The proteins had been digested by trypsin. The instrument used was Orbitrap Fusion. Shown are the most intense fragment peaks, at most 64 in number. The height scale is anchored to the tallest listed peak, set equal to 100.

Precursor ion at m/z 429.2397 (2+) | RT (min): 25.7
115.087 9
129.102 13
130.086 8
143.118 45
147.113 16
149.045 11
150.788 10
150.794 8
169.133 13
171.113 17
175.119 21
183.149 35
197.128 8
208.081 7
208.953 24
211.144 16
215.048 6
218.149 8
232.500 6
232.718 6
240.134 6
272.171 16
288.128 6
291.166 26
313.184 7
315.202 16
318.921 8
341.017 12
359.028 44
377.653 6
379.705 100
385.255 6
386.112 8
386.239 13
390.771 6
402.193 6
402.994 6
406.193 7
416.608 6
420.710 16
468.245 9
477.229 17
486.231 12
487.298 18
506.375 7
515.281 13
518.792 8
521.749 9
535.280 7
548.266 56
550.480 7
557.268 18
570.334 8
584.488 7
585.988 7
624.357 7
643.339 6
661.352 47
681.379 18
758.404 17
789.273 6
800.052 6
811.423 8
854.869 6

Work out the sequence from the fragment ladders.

Precursor: m/z 429.2397; charge: 2+; neutral mass: 856.465 Da.

Reading the y ions from the C-terminus, with water plus a proton (19.018) as the start:
y1 147.113: +128.095 = K
y3 291.166: +144.053 = a gap, perhaps G + S
y4 406.193: +115.027 = D
y5 477.229: +71.036 = A
y6 548.266: +71.037 = A
y7 661.352: +113.086 = L/I
y8 758.404: +97.052 = P
Step from the last y ion to MH+: 99.07 = V

Together the steps give VPLAAD<144.053>K, with each open stretch written as its mass. L is written for L/I.

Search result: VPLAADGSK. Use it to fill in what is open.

GS weighs 144.053, for the gap of 144.053.
Its calculated mass is 856.465 Da, and the precursor gives 856.465.

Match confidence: 99%
Fragment assignments: y1-H2O at 129.102, y1-NH3 at 130.086, y1 at 147.113, a2 at 169.133, b2 at 197.128, y3 at 291.166, y8++ at 379.705, y4 at 406.193, int PLAAD at 468.245, y5 at 477.229, y6 at 548.266, y7-H2O at 643.339, y7 at 661.352, y8 at 758.404